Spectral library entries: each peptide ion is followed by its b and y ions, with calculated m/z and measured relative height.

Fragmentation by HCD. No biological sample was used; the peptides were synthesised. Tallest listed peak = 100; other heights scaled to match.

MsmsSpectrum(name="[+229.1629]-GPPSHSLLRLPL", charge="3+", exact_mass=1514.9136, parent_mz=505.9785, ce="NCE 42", data=[(229.1547,29,"y2"),(287.1917,100,"b1"),(342.2387,3,"y3"),(353.1977,9,"b5^2"),(384.2444,29,"b2"),(396.7137,14,"b6^2"),(474.8031,1,"y8^2"),(481.2972,4,"b3"),(498.3398,10,"y4"),(509.7978,2,"b8^2"),(568.3292,73,"b4"),(587.8483,4,"b9^2"),(611.4239,19,"y5"),(615.3719,2,"y11^2"),(705.3881,1,"b5"),(724.5080,16,"y6"),(792.4202,1,"b6"),(811.5400,47,"y7"),(948.5989,4,"y8"),(1035.6310,4,"y9"),(1132.6837,2,"y10")])

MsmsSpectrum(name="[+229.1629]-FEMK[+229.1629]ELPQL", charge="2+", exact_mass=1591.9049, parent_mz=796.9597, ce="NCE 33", data=[(260.1605,4,"y2"),(357.2133,41,"y3"),(377.2386,7,"b1"),(470.2973,3,"y4"),(497.7934,6,"b4^2"),(506.2812,7,"b2"),(562.3148,47,"b5^2"),(618.8568,100,"b6^2"),(637.3217,3,"b3"),(667.3831,12,"b7^2"),(731.4124,50,"b8^2"),(956.5978,3,"y6"),(994.5796,3,"b4"),(1087.6383,5,"y7"),(1123.6222,15,"b5"),(1216.6809,5,"y8"),(1236.7063,27,"b6")])

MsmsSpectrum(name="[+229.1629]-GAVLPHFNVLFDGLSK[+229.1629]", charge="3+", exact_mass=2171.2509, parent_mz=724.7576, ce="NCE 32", data=[(120.0811,2,"Imm-F"),(358.2288,2,"b2"),(376.2757,11,"y1"),(402.7501,56,"b6^2"),(457.2972,12,"b3"),(463.3078,25,"y2"),(476.2843,27,"b7^2"),(533.3058,100,"b8^2"),(570.3813,54,"b4"),(576.3918,7,"y3"),(582.8400,87,"b9^2"),(633.4133,45,"y4"),(639.3820,31,"b10^2"),(667.4340,6,"b5"),(712.9162,8,"b11^2"),(748.4402,36,"y5"),(770.4297,16,"b12^2"),(798.9404,9,"b13^2"),(801.9457,3,"y12^2"),(804.4929,12,"b6"),(855.4825,3,"b14^2"),(895.5087,55,"y6"),(951.5613,2,"b7"),(1008.5927,40,"y7"),(1107.6611,9,"y8"),(1221.7041,12,"y9"),(1368.7725,5,"y10")])

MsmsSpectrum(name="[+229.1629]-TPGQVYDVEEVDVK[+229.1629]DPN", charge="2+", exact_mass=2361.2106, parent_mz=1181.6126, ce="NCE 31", data=[(230.1135,2,"y2"),(331.2179,41,"b1"),(345.1405,1,"y3"),(485.2921,2,"b3"),(613.3507,10,"b4"),(702.3984,11,"y4"),(712.4191,11,"b5"),(801.4668,17,"y5"),(875.4824,5,"b6"),(916.4937,8,"y6"),(990.5094,16,"b7"),(1009.5460,16,"b14^2"),(1015.5621,4,"y7"),(1016.5073,10,"y16^2"),(1067.0594,100,"b15^2"),(1089.5778,5,"b8"),(1115.5858,3,"b16^2"),(1144.6047,5,"y8"),(1218.6204,3,"b9"),(1273.6473,4,"y9"),(1347.6630,2,"b10"),(1372.7157,4,"y10"),(1446.7314,2,"b11"),(1487.7427,2,"y11"),(1561.7583,3,"b12"),(1650.8060,1,"y12"),(1660.8268,1,"b13")])

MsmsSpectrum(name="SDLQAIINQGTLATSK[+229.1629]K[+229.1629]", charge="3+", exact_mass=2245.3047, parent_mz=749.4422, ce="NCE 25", data=[(376.2757,8,"y1"),(515.2460,25,"b5"),(628.3301,17,"b6"),(632.4055,25,"y8^2"),(696.4348,17,"y9^2"),(741.4141,17,"b7"),(753.4562,58,"y10^2"),(809.9982,100,"y11^2"),(866.5403,50,"y12^2"),(902.0588,42,"y13^2"),(966.0881,8,"y14^2")])

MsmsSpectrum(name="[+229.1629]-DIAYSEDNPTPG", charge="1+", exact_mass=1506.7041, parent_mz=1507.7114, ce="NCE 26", data=[(345.1971,5,"b1"),(458.2812,7,"b2"),(529.3184,9,"b3"),(692.3817,22,"b4"),(779.4137,12,"b5"),(816.3370,2,"y8"),(908.4563,16,"b6"),(979.4003,2,"y9"),(1023.4832,77,"b7"),(1137.5261,100,"b8"),(1234.5789,13,"b9"),(1335.6266,73,"b10"),(1432.6793,3,"b11")])